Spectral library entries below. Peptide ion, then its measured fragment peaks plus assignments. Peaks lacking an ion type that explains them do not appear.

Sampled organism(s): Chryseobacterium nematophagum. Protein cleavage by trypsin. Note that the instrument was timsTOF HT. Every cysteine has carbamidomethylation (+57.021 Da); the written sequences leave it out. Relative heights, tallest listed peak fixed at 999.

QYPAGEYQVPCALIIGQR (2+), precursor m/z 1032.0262
[360.20,21] y3
[473.28,23] y4
[517.24,14] b5
[586.37,47] y5
[618.29,15] a6
[629.26,44] b6-NH3
[646.28,66] b6
[699.44,15] y6
[791.32,26] b7-H2O
[802.43,15] y14^2
[809.34,19] b7
[920.38,42] b8-NH3
[937.40,19] b8
[1019.45,109] b9-NH3
[1027.58,163] y9
[1036.48,146] b9
[1126.65,50] y10
[1254.70,31] y11
[1754.90,15] y16-NH3
[1771.92,397] y16
[2063.04,999] precursor
Probability: 0.99